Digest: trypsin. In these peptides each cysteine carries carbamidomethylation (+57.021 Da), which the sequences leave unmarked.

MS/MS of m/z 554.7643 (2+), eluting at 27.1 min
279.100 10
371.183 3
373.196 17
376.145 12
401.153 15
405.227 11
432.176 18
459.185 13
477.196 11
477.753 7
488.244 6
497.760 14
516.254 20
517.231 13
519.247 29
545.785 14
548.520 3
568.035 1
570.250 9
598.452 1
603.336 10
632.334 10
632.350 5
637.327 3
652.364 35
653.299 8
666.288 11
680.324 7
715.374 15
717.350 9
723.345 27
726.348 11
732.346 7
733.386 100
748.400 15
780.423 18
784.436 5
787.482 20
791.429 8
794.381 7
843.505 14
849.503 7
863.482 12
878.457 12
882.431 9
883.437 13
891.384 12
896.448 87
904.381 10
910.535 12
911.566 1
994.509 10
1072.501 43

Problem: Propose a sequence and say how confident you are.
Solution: DPYTLDWAK - 99%

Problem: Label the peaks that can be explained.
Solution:
519.247 → y4
632.334 → y5
733.386 → y6
896.448 → y7
376.145 → b3
477.196 → b4
891.384 → b7
715.374 → y6-H2O
488.244 → y8-H2O 2+
459.185 → b4-H2O

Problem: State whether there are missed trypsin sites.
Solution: None were missed.

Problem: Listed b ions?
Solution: b3, b4 and b7.

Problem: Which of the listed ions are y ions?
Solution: y4, y5, y6 and y7.